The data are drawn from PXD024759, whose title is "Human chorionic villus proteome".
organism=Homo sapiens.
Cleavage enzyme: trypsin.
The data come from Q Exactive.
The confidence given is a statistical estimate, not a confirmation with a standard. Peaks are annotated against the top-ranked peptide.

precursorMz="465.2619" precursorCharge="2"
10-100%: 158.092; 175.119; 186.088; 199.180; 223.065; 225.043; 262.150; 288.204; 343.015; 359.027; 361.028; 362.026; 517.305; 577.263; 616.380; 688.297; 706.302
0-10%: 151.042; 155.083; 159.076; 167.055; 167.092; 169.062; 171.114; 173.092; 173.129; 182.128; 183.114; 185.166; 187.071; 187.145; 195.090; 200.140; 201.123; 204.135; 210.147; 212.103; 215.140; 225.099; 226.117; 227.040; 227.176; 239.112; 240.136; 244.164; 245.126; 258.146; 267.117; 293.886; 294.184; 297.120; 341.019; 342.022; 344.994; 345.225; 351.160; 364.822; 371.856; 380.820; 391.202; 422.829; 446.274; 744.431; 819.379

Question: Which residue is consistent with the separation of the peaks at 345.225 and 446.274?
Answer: Taking the difference yields 101.049, in agreement with threonine (T), residue mass 101.048.

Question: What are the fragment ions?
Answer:
175.12 y1 +R
288.20 y2 +I
345.23 y3 +G
446.27 y4 +T
517.31 y5 +A
616.38 y6 +V
744.43 y7 +Q
186.09 b2 +AN
169.06 b2-17
297.12 b3-17
158.09 a2

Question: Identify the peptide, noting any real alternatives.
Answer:
1. ANQVATGIR: high

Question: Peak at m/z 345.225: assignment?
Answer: Peak at m/z 345.225, assigned y3: the last 3 residues (GIR), charge 1+.

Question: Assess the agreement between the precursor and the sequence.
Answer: Expected m/z 465.2618; deviation +0.2 ppm.